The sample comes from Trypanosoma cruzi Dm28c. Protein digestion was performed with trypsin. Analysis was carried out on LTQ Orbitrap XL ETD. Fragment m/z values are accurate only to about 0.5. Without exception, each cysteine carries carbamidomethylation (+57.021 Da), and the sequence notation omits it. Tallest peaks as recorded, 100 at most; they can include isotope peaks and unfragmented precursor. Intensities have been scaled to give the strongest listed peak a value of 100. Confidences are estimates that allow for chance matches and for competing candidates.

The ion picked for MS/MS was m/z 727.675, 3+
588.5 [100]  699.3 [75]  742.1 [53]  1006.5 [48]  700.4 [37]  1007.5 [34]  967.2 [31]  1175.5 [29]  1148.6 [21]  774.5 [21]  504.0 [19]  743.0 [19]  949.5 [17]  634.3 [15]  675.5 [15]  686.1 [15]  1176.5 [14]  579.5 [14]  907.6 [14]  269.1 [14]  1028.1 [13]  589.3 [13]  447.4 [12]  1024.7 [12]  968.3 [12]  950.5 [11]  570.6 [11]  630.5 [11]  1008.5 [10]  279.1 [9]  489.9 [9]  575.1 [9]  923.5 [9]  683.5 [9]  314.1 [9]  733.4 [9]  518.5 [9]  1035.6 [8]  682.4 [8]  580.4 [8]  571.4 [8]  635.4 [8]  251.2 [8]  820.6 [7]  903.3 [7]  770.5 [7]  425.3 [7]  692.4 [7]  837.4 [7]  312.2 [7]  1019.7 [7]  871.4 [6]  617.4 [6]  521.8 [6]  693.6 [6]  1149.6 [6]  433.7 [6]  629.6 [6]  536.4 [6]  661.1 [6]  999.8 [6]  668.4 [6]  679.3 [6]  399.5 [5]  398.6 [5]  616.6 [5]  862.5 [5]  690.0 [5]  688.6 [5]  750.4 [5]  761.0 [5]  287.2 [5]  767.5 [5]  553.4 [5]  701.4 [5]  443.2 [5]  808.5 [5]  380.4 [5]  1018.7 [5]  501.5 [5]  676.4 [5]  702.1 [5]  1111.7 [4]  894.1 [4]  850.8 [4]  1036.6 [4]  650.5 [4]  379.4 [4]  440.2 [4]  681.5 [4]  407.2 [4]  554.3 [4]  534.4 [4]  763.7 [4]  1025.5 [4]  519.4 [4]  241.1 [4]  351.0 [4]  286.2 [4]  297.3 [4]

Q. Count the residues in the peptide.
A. 19 residues.

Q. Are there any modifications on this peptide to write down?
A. None to report.

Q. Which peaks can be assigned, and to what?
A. 634.3 y5, 733.4 y6 +V, 862.5 y7 +E, 949.5 y8 +S, 1175.5 y10 +PE, 588.5 y10^2, 742.1 y13^2 +PPL, 699.3 b6, 447.4 b8^2 +PP, 1006.5 b9 +L, 504.0 b9^2, 774.5 b14^2, 967.2 b17^2 +KEQ, 1024.7 b18^2 +D, 683.5 b18^3, 635.4 y5 iso1, 700.4 b6 iso1, 950.5 y8 iso1, 1007.5 b9 iso1, 1176.5 y10 iso1

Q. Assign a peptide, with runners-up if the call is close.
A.
- NHVGYQPPLPESEVKEQDD | near certain